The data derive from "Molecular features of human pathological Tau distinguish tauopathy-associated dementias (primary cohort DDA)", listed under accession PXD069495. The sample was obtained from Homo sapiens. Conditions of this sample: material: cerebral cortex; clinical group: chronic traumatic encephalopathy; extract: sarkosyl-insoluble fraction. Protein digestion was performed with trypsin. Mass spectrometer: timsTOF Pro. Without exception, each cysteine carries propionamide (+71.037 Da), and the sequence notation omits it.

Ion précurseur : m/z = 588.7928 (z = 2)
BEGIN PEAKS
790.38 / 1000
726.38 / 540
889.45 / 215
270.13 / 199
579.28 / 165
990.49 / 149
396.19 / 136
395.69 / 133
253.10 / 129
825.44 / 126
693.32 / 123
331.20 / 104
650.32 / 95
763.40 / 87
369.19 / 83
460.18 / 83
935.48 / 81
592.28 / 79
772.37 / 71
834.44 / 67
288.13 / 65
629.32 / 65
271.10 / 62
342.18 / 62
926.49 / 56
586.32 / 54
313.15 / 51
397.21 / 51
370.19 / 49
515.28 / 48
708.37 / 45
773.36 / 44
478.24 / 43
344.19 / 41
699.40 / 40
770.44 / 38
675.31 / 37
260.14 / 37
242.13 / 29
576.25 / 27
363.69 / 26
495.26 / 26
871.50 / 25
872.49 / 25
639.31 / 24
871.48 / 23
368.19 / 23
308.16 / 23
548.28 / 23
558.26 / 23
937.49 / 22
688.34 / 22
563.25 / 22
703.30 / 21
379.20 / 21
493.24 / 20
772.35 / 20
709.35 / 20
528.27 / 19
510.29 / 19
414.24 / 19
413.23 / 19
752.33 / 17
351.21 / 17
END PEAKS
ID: WTVPTNM[Oxidation]PSK
Posterior probability: 99%
Runners-up: nothing close
Elemental formula: C52H81N13O16S
Precursor error: +5.6 ppm
Explained intensity: 68%
Cleavages seen: 7 of 9
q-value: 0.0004
From protein: Oligodendrocyte-myelin glycoprotein (OMG, P23515)
Residues: 159-168
Measured neutral mass: 1175.571 Da
Order not shown by the fragments: P8-K10
Peaks accounted for: 331.20 is y3, 478.24 is y4, 592.28 is y5, 693.32 is y6, 790.38 is y7, 395.69 is y7^2, 889.45 is y8, 990.49 is y9, 288.13 is b2, 629.32 is y6-CH4SO, 675.31 is y6-H2O, 726.38 is y7-CH4SO, 772.37 is y7-H2O, 773.36 is y7-NH3, 363.69 is y7-CH4SO^2, 825.44 is y8-CH4SO, 926.49 is y9-CH4SO, 270.13 is b2-H2O, 369.19 is b3-H2O, 260.14 is a2, 313.15 is int. PTN, 460.18 is int. PTNM[Oxidation], 396.19 is y7^2 isotope